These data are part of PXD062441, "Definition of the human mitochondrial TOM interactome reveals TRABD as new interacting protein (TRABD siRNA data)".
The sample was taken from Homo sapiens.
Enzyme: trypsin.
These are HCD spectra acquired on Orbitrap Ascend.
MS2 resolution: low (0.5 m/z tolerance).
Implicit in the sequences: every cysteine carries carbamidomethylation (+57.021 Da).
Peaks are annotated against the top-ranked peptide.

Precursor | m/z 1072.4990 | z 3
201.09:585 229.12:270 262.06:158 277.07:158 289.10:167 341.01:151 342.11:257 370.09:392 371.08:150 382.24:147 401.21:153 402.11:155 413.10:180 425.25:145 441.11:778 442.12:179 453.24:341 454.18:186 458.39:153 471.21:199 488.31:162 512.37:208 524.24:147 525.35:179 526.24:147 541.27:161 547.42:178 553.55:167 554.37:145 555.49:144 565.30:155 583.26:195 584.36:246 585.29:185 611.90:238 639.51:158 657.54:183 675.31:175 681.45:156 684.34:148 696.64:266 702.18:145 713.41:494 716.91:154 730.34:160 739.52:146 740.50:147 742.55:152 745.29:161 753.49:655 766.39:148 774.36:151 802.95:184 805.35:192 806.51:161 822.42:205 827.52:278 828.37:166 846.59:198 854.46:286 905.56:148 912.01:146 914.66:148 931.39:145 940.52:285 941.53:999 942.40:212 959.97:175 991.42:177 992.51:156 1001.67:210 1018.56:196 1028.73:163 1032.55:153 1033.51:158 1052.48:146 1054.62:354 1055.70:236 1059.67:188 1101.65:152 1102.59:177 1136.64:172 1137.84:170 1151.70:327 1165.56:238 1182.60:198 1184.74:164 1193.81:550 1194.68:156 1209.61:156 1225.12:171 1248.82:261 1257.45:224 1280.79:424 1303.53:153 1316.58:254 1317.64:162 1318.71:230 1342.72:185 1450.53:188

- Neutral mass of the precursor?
  3214.475 Da, obtained as 3 × (m/z − 1.00728).

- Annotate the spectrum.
  - y4, 382.24
- y5 +A, 453.24
- y7 +SV, 639.51
- y9 +GG, 753.49
- y10 +T, 854.46
- y11 +S, 941.53
- y12 +L, 1054.62
- y13 +Q, 1182.60
- y14 +C, 1342.72
- b2 +FN, 262.06
- b7, 822.42
- b9 +PV, 1018.56
- b10 +F, 1165.56
- b4-NH3, 401.21
- b7-NH3, 805.35
- y11 M+1, 942.40
- y12 M+1, 1055.70

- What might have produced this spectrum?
  FNVGEDCPVFDGLFEFCQLSTGGSVAGAVK(+8)
Conf.: confident
Alternative assignments: none in contention

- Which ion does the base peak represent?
  The ion at m/z 941.53 is y11, corresponding to the last 11 residues (STGGSVAGAVK), charge 1+.

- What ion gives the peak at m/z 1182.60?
  The ion at m/z 1182.60 is y13, corresponding to the last 13 residues (QLSTGGSVAGAVK), charge 1+.

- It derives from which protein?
  Histone deacetylase 2 (HDAC2, Q92769), residues 95 to 124.

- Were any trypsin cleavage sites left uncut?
  Missed sites: 0.